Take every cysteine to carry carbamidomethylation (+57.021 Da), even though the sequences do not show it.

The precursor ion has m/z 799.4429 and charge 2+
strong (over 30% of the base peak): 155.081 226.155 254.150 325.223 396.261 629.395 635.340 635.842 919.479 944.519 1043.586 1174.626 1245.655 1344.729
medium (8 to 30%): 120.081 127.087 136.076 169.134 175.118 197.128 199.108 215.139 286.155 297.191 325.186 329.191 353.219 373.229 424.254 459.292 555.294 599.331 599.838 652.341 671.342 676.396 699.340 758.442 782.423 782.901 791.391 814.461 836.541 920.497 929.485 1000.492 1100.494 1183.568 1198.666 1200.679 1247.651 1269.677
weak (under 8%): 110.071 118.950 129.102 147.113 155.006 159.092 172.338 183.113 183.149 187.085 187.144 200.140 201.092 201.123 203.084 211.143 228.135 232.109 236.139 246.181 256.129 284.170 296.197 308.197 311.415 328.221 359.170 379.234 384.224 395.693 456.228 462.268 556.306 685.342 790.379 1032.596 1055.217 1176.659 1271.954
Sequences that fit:
#1 GPVVAMVWEGLNVVK: 99%
Modified residues: none; Theoretical neutral mass: 1596.8698 Da; Error: +0.9 ppm; Intensity explained: 58%; Observed mass: 1596.871 Da; Order not shown by the fragments: G1-P2, G10-L11, N12-V13
Annotated peaks: y1+ +K = 147.113, y2+ +V = 246.181, y4+ +NV = 459.292, y6+ +GL = 629.395, y7+ +E = 758.442, y8+ +W = 944.519, y9+ +V = 1043.586, y10+ +M = 1174.626, y11+ +A = 1245.655, y12+ +V = 1344.729, b2+ +GP = 155.081, b3+ +V = 254.150, b4+ +V = 353.219, b5+ +A = 424.254, b6+ +M = 555.294, y1-H2O+ = 129.102, y3-NH3+ = 328.221, b3-H2O+ = 236.139, a2+ = 127.087, a3+ = 226.155, a4+ = 325.223, a5+ = 396.261, int PV-CO = 169.134, int PV = 197.128, int LN-CO = 200.140, int AM = 203.084, int LN = 228.135, int VW = 286.155, int PVV = 296.197, int GLNV = 384.224, immonium W = 159.092

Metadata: This sample is of Homo sapiens origin. Conditions of this sample: run type: fraction series; strain: Hep3B; material: cells; health: hepatocellular carcinoma; method: Q Exactive, data-dependent LC-MS/MS; fraction: fraction 19. These are HCD spectra.